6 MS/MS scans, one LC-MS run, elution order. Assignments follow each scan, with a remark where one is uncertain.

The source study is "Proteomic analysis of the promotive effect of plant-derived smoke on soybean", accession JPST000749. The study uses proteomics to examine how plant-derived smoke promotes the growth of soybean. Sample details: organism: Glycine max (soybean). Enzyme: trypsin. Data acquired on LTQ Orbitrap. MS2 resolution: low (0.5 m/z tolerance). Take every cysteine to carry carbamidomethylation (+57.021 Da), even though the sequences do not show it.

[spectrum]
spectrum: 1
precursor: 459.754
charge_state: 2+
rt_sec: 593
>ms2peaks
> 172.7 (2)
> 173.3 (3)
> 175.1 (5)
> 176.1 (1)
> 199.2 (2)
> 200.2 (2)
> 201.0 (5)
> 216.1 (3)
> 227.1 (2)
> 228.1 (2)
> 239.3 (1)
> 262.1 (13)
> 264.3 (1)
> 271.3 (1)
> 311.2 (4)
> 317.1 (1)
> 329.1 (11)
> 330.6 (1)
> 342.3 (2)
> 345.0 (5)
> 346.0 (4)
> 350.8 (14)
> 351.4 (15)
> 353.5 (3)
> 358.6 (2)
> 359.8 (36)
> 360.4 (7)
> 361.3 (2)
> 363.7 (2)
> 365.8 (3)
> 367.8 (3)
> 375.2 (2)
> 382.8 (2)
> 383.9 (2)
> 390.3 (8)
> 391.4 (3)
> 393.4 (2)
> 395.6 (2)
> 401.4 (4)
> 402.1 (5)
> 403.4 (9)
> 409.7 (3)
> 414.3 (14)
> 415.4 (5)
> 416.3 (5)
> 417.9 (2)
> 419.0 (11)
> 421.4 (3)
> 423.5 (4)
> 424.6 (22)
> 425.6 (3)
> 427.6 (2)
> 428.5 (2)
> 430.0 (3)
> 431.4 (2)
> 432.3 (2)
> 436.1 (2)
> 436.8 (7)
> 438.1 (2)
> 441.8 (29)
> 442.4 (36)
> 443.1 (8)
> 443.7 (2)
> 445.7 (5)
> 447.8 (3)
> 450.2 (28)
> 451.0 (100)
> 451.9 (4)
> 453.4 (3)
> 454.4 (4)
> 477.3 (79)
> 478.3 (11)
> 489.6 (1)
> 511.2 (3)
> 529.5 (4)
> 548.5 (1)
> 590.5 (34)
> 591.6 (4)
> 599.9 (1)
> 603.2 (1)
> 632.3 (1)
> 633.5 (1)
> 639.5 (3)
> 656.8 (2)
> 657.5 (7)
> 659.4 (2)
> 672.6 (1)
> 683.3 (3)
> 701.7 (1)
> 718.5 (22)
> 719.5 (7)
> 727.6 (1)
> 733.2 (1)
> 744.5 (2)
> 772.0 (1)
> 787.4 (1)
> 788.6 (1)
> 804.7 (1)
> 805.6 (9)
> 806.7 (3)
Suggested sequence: ISQISQSR - 0.99
Bond coverage: 7 of 7
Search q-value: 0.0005
Matched peaks:
- a2, 173.3
- y1, 175.1
- y2, 262.1
- b3-18, 311.2
- b3, 329.1
- y6-18(2+), 350.8
- y6(2+), 359.8
- y3, 390.3
- y3 13C, 391.4
- y7(2+), 403.4
- a4, 414.3
- b4, 442.4
- prec-18(2+), 451.0
- y4, 477.3
- y4 13C, 478.3
- y5, 590.5
- y5 13C, 591.6
- b6, 657.5
- y6, 718.5
- y6 13C, 719.5
- y7, 805.6
- y7 13C, 806.7

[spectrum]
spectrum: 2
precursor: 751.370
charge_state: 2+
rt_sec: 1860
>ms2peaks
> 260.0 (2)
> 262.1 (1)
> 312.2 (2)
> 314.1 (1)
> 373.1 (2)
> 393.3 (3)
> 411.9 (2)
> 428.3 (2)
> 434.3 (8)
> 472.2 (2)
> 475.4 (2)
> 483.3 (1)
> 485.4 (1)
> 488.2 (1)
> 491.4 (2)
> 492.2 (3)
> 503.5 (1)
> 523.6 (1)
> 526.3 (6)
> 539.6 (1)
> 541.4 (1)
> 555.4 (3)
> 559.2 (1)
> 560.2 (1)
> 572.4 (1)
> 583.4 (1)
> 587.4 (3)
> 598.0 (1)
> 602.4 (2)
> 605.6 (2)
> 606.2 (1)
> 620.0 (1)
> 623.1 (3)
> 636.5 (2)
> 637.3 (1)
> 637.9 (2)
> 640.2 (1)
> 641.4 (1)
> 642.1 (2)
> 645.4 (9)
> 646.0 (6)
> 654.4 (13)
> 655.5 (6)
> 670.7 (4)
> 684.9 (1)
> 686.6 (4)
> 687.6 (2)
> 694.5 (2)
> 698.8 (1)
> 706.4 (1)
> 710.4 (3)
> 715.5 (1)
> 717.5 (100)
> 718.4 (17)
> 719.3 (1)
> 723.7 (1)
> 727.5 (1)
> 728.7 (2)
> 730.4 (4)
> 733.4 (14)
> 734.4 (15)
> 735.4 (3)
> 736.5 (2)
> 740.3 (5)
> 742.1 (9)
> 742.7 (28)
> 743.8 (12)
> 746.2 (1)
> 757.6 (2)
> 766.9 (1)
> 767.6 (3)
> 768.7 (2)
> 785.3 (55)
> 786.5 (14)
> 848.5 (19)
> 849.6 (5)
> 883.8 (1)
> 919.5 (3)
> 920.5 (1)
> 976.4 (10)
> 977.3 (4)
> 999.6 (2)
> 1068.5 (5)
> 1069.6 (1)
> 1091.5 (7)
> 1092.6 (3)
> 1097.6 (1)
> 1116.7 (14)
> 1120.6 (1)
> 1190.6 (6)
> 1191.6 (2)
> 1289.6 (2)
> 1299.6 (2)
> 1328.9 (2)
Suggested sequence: IVVVDGAMPGEGSDR - 0.99
Bond coverage: 8 of 14
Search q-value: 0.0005
Matched peaks:
- b3, 312.2
- b4-18, 393.3
- y4, 434.3
- b5, 526.3
- a6, 555.4
- y13(2+), 645.4
- b7, 654.4
- b7 13C, 655.5
- y7, 717.5
- y7 13C, 718.4
- prec-18(2+), 742.7
- b8-18, 767.6
- b8, 785.3
- b8 13C, 786.5
- y8, 848.5
- y8 13C, 849.6
- y9, 919.5
- y9 13C, 920.5
- y10, 976.4
- y10 13C, 977.3
- b11, 1068.5
- b11 13C, 1069.6
- y11, 1091.5
- y11 13C, 1092.6
- y12, 1190.6
- y12 13C, 1191.6
- y13, 1289.6

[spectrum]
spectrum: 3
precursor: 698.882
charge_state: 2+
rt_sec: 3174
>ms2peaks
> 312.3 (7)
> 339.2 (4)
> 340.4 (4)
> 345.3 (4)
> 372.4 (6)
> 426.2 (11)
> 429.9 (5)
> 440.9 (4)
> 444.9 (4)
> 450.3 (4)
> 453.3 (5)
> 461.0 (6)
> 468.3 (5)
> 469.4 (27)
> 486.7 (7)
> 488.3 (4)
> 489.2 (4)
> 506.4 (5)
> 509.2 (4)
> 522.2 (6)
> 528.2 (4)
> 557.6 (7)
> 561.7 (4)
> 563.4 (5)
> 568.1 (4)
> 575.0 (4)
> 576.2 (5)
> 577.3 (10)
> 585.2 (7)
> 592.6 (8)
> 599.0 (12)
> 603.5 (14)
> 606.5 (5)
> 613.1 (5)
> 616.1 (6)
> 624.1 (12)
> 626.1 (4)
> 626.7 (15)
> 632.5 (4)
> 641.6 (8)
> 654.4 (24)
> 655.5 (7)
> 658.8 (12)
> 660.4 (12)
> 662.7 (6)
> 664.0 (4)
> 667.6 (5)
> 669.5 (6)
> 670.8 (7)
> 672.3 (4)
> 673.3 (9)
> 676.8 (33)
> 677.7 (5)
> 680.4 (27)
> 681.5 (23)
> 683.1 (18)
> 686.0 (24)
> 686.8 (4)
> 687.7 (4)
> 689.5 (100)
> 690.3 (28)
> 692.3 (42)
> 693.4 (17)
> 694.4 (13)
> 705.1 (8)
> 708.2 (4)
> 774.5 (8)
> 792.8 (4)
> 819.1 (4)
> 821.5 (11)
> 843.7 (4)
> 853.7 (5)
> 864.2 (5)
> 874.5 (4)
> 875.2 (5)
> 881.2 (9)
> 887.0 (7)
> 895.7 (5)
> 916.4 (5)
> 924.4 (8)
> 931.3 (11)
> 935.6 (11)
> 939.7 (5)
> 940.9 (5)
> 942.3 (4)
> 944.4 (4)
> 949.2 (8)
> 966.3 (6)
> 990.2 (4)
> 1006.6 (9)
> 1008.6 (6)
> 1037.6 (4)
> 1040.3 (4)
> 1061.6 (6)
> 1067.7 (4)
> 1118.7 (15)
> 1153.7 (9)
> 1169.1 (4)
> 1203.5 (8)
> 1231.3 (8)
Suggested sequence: none found

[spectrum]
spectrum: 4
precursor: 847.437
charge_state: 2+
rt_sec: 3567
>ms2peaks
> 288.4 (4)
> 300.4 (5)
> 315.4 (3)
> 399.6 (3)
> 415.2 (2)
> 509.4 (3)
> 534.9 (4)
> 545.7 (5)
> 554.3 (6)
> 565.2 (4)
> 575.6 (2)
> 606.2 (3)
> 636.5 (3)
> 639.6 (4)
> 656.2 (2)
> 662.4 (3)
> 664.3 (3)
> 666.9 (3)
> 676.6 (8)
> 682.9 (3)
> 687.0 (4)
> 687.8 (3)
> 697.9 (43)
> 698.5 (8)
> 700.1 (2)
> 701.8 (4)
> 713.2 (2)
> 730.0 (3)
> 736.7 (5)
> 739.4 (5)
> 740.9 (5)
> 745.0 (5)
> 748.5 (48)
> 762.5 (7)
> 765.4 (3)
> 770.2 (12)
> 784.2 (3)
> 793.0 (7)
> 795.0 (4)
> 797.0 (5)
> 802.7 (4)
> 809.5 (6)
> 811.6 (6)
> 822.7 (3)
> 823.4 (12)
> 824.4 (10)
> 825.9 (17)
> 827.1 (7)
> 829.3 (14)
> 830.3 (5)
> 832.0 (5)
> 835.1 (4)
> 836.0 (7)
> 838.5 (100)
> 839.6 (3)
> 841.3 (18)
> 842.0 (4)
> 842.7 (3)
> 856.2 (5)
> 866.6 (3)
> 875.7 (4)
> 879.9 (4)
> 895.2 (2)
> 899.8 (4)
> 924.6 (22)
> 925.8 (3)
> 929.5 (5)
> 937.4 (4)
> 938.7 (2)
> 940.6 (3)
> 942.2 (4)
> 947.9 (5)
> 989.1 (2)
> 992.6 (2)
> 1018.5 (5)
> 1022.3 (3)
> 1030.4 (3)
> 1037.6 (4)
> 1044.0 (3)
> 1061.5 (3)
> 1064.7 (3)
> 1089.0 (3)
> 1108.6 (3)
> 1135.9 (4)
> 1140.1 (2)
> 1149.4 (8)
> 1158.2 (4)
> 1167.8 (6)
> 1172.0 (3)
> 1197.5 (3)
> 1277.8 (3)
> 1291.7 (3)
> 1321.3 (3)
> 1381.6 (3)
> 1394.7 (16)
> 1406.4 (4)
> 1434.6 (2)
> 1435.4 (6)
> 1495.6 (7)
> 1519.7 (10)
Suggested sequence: VVTPEMLTFMQELR - 0.99
Bond coverage: 8 of 13
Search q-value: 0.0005
Matched peaks:
- y11(2+), 697.9
- y12(2+), 748.5
- b7, 770.2
- y6, 823.4
- prec-18(2+), 838.5
- y7, 924.6
- y7 13C, 925.8
- b9, 1018.5
- y8, 1037.6
- b10, 1149.4
- y11, 1394.7
- b13, 1519.7

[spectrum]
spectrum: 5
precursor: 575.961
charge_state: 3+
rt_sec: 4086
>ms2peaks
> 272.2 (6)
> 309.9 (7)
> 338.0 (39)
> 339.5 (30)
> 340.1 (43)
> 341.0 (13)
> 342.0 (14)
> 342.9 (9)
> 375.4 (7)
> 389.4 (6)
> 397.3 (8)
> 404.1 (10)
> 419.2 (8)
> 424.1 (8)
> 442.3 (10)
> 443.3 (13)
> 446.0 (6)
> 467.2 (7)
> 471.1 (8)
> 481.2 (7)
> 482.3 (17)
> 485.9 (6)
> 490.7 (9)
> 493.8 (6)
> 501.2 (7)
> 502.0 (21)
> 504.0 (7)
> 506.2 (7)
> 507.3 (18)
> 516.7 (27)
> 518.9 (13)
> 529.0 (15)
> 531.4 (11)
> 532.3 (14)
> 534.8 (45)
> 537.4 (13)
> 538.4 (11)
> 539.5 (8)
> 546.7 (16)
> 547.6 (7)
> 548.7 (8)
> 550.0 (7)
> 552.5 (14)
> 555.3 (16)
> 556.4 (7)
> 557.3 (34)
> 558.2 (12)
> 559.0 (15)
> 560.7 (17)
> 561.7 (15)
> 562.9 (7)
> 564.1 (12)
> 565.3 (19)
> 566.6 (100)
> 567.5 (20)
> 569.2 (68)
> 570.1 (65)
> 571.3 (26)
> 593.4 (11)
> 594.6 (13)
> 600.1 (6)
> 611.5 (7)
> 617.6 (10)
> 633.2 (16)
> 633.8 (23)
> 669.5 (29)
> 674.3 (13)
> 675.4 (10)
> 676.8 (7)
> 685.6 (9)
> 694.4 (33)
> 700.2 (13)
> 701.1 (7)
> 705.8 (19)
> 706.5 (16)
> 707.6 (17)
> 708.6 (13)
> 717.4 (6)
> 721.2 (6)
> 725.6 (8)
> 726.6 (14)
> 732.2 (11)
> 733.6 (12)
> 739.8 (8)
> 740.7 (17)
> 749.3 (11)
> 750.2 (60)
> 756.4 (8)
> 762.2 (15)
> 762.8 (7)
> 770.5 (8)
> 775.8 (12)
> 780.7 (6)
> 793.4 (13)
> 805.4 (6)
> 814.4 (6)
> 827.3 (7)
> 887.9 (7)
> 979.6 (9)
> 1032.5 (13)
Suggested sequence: NLFDASVDAVYAALEK - 0.99
Bond coverage: 7 of 15
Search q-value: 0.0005
Matched peaks:
- y3, 389.4
- y4-18, 442.3
- y4-17, 443.3
- b9(2+), 467.2
- b10(2+), 516.7
- y5, 531.4
- b12(2+), 633.8
- b13(2+), 669.5
- y6, 694.4
- y14(2+), 750.2
- y7, 793.4
- y9, 979.6
- b10, 1032.5

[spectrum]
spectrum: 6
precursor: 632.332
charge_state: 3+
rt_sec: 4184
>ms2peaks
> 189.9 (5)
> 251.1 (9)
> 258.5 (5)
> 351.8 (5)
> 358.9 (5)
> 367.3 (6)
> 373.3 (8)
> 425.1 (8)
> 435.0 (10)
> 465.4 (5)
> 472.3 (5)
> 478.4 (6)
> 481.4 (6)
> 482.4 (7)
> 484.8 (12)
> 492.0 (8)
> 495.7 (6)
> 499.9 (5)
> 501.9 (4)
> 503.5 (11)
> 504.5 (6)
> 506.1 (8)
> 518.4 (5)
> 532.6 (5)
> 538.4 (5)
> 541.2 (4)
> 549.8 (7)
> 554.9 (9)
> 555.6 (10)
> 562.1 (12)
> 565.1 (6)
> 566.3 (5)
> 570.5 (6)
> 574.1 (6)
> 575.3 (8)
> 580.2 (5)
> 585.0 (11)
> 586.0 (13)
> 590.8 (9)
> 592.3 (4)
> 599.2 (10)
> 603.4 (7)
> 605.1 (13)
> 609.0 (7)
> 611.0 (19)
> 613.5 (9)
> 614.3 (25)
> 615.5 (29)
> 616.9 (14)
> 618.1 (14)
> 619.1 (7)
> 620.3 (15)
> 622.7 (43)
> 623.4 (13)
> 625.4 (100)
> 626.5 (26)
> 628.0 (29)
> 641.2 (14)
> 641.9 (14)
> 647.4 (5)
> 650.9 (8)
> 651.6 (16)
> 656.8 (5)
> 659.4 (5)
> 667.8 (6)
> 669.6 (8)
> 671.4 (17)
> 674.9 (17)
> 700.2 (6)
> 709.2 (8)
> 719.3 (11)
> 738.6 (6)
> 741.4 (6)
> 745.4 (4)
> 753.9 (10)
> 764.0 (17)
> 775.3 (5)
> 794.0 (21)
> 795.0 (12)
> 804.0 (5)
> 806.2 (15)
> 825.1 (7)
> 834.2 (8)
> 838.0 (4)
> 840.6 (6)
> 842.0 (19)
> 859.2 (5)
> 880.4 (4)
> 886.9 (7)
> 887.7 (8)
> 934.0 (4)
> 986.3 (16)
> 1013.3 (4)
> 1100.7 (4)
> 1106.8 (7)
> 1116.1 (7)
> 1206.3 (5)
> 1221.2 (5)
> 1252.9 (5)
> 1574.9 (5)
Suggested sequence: unassigned